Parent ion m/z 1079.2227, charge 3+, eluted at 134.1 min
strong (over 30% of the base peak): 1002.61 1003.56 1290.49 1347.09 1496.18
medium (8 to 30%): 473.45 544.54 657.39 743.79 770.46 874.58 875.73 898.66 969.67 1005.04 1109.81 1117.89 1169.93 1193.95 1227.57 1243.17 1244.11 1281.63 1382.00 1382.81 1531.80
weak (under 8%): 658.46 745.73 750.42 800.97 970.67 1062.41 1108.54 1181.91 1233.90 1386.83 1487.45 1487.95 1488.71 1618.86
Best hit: (+304.21)-LLTLEQPQGDSMMTC(+57.02)EQAQLLANLAR
Assignment confidence: secure
Mods: a TMTpro tag on the N-terminus and carbamidomethylation on C15
Elemental formula: C130[13C]7H232N36[15N]2O45S3
Theoretical neutral mass: 3234.6371 Da
Precursor mass error: +2.8 ppm
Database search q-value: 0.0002
Measured neutral mass: 3234.646 Da
Residues whose order the peaks leave open: L1-L4, P7-Q8, G9-M12, C15-Q17, N23-L24, A25-R26
Interpreted peaks: [(1290.49, "b20++"), (1002.61, "b6"), (1496.18, "b24++"), (1347.09, "b21++"), (1003.56, "b6 13C"), (1169.93, "b18++"), (1117.89, "y20++"), (544.54, "y5"), (770.46, "y7"), (473.45, "y4"), (874.58, "b5"), (657.39, "y6"), (898.66, "y8"), (1005.04, "y18++"), (1227.57, "b8"), (1382.00, "b22++ or b10-H2O"), (969.67, "y9"), (1618.86, "y14"), (1386.83, "y12"), (1233.90, "b19++"), (745.73, "b4"), (970.67, "y9 13C"), (1487.95, "y13"), (1181.91, "y21++"), (1108.54, "y20-H2O++"), (658.46, "y6 13C"), (800.97, "y14-H2O++")]

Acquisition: This one is from Mus musculus. Sample details: material: retina; mixed conditions: nine mouse strains at 4, 12 and 18 months, both sexes, plus pooled carrier channel. Digestion of the proteins employed trypsin. Instrument and fragmentation method: Orbitrap Eclipse, CID. Expect fragment mass errors of up to 0.5 m/z.